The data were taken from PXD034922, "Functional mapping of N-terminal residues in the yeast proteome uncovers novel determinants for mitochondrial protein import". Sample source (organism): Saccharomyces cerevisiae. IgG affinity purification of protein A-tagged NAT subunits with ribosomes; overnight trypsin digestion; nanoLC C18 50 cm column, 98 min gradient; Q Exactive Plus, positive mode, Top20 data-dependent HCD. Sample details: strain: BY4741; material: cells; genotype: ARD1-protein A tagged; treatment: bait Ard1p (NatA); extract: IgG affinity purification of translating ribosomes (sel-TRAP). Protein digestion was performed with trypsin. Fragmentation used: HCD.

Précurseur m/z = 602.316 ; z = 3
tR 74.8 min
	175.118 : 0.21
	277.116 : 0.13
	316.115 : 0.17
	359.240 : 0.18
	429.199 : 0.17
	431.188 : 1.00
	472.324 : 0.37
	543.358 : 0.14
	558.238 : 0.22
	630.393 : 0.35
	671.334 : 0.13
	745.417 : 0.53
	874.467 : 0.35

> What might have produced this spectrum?
1. IDEAIELFEDSAILAR (confidence 99%)

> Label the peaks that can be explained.
y1 at 175.12; int. FE at 277.12; int. DEA at 316.12; y3 at 359.24; b4 at 429.20; y4 at 472.32; y5 at 543.36; y6 at 630.39; b6 at 671.33; y7 at 745.42; y8 at 874.47

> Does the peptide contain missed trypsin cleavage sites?
It has none.

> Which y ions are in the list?
y1, y3, y4, y5, y6, y7 and y8.